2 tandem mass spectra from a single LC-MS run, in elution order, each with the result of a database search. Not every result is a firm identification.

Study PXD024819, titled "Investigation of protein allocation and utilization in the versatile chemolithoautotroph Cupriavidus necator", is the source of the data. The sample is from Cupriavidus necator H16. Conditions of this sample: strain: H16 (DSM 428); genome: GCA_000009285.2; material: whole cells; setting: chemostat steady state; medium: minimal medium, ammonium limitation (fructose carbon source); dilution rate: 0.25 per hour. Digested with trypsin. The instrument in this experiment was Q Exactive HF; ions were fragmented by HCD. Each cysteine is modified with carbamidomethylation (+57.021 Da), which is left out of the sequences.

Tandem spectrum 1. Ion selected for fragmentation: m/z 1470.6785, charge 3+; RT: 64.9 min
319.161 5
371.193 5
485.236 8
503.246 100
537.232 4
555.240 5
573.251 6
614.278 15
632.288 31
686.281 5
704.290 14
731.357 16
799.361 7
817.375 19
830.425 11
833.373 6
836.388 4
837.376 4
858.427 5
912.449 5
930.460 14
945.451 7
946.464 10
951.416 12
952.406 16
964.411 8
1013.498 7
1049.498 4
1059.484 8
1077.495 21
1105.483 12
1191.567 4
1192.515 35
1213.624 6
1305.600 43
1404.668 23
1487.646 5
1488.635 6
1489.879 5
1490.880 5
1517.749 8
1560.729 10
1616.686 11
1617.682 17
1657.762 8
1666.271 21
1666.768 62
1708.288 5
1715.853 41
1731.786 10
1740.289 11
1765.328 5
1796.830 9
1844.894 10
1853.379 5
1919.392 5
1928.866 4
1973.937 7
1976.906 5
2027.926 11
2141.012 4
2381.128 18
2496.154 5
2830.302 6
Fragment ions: 319.16 y(3), 503.25 y(5), 632.29 y(6), 731.36 y(7), 830.43 y(8), 945.45 y(9), 1105.48 y(10), 1192.52 y(11), 1305.60 y(12), 1404.67 y(13), 1517.75 y(14), 1715.85 y(16), 858.43 y(16)++, 1844.89 y(17), 1973.94 y(18), 2381.13 y(21), 2496.15 y(22), 1666.27 y(30)++, 371.19 b(4), 573.25 b(6), 704.29 b(7), 817.38 b(8), 930.46 b(9), 1077.50 b(10), 485.24 y(5)-H2O, 614.28 y(6)-H2O, 1657.76 y(30)-NH3++, 555.24 b(6)-H2O, 686.28 b(7)-H2O, 799.36 b(8)-H2O, 912.45 b(9)-H2O, 1013.50 b(10)-CH4SO, 1059.48 b(10)-H2O, 1049.50 a(10), 537.23 int PFYE, 1666.77 y(30)++ isotope
Top candidate: GIEASDMLLM(+15.99)PDSNTAHIDPFYEEPTLVLSCDVVEPSDGK as its M+2 isotope - 99%
Theoretical neutral mass: 4407.0120 Da; Cleavages seen: 22 of 39

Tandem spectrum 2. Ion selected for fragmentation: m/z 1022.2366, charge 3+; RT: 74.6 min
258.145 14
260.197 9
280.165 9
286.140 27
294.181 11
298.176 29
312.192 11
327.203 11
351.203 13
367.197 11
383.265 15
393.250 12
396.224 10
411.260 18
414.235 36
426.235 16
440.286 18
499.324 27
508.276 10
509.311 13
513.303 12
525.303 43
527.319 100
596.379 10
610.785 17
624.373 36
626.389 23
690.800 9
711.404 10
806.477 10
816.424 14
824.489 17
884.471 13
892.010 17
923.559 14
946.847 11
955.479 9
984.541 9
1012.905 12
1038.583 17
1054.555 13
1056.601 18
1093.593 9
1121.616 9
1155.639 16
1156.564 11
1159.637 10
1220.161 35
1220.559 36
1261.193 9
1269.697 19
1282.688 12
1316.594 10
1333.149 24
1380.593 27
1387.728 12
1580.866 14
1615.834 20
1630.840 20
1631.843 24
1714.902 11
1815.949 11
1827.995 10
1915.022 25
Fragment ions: 260.20 y(2), 527.32 y(5), 626.39 y(6), 884.47 y(8), 1282.69 y(12), 1580.87 y(15), 298.18 b(3), 411.26 b(4), 525.30 b(5), 624.37 b(6), 711.40 b(7), 824.49 b(8), 923.56 b(9), 1038.58 b(10), 892.01 b(17)++, 1155.64 b(22)++, 1220.16 b(23)++, 1269.70 b(24)++, 280.17 b(3)-H2O, 393.25 b(4)-H2O, 508.28 b(5)-NH3, 806.48 b(8)-H2O, 1261.19 b(24)-NH3++, 383.27 a(4), 596.38 a(6), 294.18 int PTI-H2O, 312.19 int PTI, 327.20 int INV, 367.20 int VN(-17.03)GI, 414.24 int INVS, 426.24 int PTIN
Top candidate: VPTINVSLVDLSFVAARPTTVEEVN(-17.03)GILK - 50%; else PVTINVSLVDLSFVAARPTTVEEVN(-17.03)GILK - 5%
The order of two neighbouring residues is in doubt.